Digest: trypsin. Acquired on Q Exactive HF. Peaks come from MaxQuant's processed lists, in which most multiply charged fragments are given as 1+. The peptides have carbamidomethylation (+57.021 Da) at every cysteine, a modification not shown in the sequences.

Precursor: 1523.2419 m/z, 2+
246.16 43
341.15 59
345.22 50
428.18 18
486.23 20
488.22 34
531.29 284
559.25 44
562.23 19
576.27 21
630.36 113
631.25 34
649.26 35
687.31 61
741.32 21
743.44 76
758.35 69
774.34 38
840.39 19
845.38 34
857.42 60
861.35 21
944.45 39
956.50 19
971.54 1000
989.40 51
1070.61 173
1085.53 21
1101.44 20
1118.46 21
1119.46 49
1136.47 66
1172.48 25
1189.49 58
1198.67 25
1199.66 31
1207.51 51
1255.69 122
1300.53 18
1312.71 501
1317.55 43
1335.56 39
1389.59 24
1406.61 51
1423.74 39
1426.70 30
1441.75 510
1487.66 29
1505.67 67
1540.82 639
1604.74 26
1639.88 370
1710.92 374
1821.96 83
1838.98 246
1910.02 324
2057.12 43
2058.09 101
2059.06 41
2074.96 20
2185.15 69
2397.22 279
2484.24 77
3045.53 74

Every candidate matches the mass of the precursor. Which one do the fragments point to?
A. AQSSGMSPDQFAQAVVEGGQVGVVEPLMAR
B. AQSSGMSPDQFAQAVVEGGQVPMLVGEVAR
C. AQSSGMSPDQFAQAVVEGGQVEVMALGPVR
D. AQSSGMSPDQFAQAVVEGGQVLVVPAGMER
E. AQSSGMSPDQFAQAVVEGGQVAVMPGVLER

B

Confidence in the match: 0.99
Fragment matches:
mz,ion
246.16,y2
341.15,int. PDQ
345.22,y3
428.18,int. SPDQ
488.22,int. PDQF
531.29,y5
559.25,int. PDQFA
562.23,b6
630.36,y6
631.25,b7-H2O
649.26,b7
687.31,int. PDQFAQ
743.44,y7
861.35,b9
971.54,y9
989.40,b10
1070.61,y10
1118.46,b11-H2O
1136.47,b11
1189.49,b12-H2O
1198.67,y11
1207.51,b12
1255.69,y12
1312.71,y13
1317.55,b13-H2O
1335.56,b13
1406.61,b14
1423.74,y14-H2O
1441.75,y14
1487.66,b15-H2O
1505.67,b15
1540.82,y15
1604.74,b16
1639.88,y16
1710.92,y17
1821.96,y18-NH3
1838.98,y18
1910.02,y19
2074.96,b21
2185.15,y21
2397.22,y23
2484.24,y24